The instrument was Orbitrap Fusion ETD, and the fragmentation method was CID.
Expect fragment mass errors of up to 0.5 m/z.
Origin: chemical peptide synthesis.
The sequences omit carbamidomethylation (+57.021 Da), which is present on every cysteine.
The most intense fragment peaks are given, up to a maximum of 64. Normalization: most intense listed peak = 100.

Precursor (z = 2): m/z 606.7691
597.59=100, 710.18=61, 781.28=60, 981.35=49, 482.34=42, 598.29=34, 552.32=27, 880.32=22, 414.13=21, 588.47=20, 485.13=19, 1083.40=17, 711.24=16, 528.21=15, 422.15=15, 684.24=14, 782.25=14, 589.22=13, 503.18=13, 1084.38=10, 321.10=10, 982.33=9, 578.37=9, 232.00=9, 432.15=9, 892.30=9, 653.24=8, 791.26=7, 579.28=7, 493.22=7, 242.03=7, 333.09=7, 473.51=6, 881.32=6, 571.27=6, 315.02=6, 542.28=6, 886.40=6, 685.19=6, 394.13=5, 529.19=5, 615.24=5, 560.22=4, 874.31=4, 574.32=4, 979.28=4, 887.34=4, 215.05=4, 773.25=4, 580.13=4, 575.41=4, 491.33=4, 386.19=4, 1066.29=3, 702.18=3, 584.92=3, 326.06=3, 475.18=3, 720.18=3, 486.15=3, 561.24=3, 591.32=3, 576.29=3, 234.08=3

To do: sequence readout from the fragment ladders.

The neutral mass of the precursor (m/z 606.7691, 2+) is 1211.524 Da.

Starting from water plus a proton (19.018), the y series reads from the C-terminus:
y2 234.08: +215.06 = perhaps K/Q + S, or N + T (order unknown)
y3 321.10: +87.02 = S
y4 422.15: +101.05 = T
y5 493.22: +71.07 = A
y6 653.24: +160.02 = C(+57.02)
y7 710.18: +56.94 = G
y8 781.28: +71.10 = A
y9 880.32: +99.04 = V
y10 981.35: +101.03 = T
Whole peptide (MH+) minus the last y ion: 231.18 = perhaps A + C(+57.02) (order unknown)

b series read N-terminus first; origin at a proton (1.007):
b2 232.00: +230.99 = perhaps A + C(+57.02) (order unknown)
b3 333.09: +101.09 = T
b4 432.15: +99.06 = V
b5 503.18: +71.03 = A
b6 560.22: +57.04 = G
b7 720.18: +159.96 = C(+57.02)
b8 791.26: +71.08 = A
b9 892.30: +101.04 = T
b10 979.28: +86.98 = S
b11 1066.29: +87.01 = S
Last b ion to MH+ minus water: 128.23 = K/Q

What the steps support is [230.99 Da]TVAGCATSS(K/Q); they leave the rest open.

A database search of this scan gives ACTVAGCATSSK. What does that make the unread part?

AC[Carbamidomethyl] accounts for the 230.99 gap (calc. 231.068).
Whole peptide: calculated 1211.527 Da, measured 1211.524.

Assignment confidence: near certain
Marked peaks: 234.08 = y2 | 321.10 = y3 | 422.15 = y4 | 493.22 = y5 | 653.24 = y6 | 710.18 = y7 | 781.28 = y8 | 880.32 = y9 | 981.35 = y10 | 491.33 = y10++ | 571.27 = y11++ | 232.00 = b2 | 333.09 = b3 | 432.15 = b4 | 503.18 = b5 | 560.22 = b6 | 720.18 = b7 | 791.26 = b8 | 892.30 = b9 | 979.28 = b10 | 1066.29 = b11 | 482.34 = y10-H2O++ | 315.02 = b3-H2O | 414.13 = b4-H2O | 485.13 = b5-H2O | 542.28 = b6-H2O | 702.18 = b7-H2O | 773.25 = b8-H2O | 874.31 = b9-H2O | 597.59 = p-H2O++ | 711.24 = y7 M+1 | 782.25 = y8 M+1 | 881.32 = y9 M+1 | 982.33 = y10 M+1